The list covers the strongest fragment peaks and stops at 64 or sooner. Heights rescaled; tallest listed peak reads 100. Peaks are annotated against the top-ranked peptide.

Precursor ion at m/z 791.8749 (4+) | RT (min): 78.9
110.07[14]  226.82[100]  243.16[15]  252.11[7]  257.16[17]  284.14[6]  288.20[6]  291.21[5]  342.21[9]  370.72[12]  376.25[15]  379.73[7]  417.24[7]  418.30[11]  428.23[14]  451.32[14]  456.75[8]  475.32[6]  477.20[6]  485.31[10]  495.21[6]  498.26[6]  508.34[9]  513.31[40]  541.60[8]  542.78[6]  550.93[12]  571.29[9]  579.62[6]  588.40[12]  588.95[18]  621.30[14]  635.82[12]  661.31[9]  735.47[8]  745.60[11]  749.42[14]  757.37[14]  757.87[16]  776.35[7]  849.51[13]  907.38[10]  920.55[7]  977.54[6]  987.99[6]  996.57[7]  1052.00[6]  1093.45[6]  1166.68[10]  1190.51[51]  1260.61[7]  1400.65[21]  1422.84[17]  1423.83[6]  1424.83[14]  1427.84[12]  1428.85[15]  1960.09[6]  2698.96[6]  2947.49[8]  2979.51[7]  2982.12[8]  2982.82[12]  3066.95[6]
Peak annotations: 288.20 -> y2, 417.24 -> y3, 661.31 -> y5, 776.35 -> y6, 907.38 -> y7, 1093.45 -> y8, 1190.51 -> y9, 1400.65 -> y11, 376.25 -> b1, 513.31 -> b2, 257.16 -> b2^2, 342.21 -> b4^2, 370.72 -> b5^2, 428.23 -> b6^2, 456.75 -> b7^2, 542.78 -> b9^2, 571.29 -> b10^2, 635.82 -> b11^2, 757.37 -> b13^2, 550.93 -> b14^3, 588.95 -> b15^3, 621.30 -> b16^3, 987.99 -> b17^2, 498.26 -> b8-H2O^2, 485.31 -> a2, 252.11 -> HN internal, 284.14 -> PW internal, 110.07 -> Imm-H, 757.87 -> b13^2+i
Sequence: (tmtpro)-AHIGGN(deam)GTAGEWGHNPLPWMDEDELR
Assignment confidence: 0.99
Competing matches: nothing close
Mods: a TMTpro tag on the N-terminus and deamidation on N6 | Molecular formula: C132[13C]7H203N37[15N]2O44S | Theoretical neutral mass: 3163.4742 Da | Matched intensity: 48% | Precursor neutral mass: 3163.470 Da

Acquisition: Proteins were digested with trypsin. Analysis was carried out on Orbitrap Fusion Lumos.